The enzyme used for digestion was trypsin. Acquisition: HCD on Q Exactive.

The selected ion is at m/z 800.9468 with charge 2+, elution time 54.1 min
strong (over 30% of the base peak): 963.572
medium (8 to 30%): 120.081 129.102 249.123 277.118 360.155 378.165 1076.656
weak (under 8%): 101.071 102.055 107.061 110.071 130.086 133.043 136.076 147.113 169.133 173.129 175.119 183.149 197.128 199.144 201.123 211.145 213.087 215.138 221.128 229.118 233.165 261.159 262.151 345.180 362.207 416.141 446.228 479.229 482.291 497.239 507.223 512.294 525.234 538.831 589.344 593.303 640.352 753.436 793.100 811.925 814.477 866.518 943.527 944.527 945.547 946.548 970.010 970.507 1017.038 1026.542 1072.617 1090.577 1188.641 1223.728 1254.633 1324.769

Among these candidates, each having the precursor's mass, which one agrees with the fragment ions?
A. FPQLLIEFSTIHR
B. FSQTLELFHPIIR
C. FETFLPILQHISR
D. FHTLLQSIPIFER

C, that is, FETFLPILQHISR.

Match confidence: secure
Annotated peaks: 101.071 -> Q immonium, 102.055 -> E immonium, 110.071 -> H immonium, 120.081 -> F immonium, 173.129 -> int(IS-28), 175.119 -> y1, 183.149 -> int(LP-28), 201.123 -> int(IS), 211.145 -> int(LP), 233.165 -> int(FL-28), 249.123 -> a2, 261.159 -> int(FL), 262.151 -> y2, 277.118 -> b2, 360.155 -> b3-18, 362.207 -> int(TFL), 378.165 -> b3, 482.291 -> y8^2, 497.239 -> a4, 507.223 -> b4-18, 512.294 -> y4, 525.234 -> b4, 538.831 -> y9^2, 589.344 -> int(PILQH), 640.352 -> y5, 753.436 -> y6, 866.518 -> y7, 943.527 -> b8-18, 944.527 -> b8-18+i, 946.548 -> y8-17, 963.572 -> y8, 1076.656 -> y9, 1223.728 -> y10, 1324.769 -> y11